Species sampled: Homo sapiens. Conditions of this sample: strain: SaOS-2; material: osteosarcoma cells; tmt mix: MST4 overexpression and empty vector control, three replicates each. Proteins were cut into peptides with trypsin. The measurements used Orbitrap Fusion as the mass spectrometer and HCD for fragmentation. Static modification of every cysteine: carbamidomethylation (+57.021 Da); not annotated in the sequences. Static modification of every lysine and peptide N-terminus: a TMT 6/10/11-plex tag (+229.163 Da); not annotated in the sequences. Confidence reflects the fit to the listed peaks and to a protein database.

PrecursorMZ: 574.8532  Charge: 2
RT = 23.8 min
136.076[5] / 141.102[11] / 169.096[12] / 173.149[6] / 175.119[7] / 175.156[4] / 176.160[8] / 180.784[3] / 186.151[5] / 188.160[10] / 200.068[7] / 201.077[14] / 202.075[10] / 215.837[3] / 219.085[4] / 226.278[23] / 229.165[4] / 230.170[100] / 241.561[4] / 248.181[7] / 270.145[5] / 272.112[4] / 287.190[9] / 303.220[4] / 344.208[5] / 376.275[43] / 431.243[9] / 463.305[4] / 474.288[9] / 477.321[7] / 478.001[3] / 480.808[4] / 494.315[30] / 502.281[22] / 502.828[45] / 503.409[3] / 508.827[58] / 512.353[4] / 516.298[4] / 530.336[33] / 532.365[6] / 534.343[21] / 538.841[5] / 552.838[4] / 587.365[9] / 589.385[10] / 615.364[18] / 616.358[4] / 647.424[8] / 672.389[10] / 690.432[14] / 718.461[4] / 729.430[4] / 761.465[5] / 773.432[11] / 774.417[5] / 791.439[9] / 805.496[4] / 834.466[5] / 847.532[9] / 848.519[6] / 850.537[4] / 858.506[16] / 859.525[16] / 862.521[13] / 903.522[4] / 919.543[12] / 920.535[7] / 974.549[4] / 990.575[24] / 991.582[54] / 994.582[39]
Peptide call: GGSALGTK (0.99)
Cleavages seen: 7 of 7; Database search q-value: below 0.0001; Protein match: Coiled-coil domain-containing protein 71 (CCDC71, Q8IV32); Species: Homo sapiens; Precursor neutral mass: 1147.692 Da; Order not shown by the fragments: none
Peak labels: {"230.170": "tag ion", "287.190": "b1", "344.208": "b2", "376.275": "y1", "431.243": "b3", "474.288": "a4", "477.321": "y2", "502.281": "b4", "534.343": "y3", "587.365": "a5", "615.364": "b5", "647.424": "y4", "672.389": "b6", "718.461": "y5", "773.432": "b7", "805.496": "y6", "862.521": "y7"}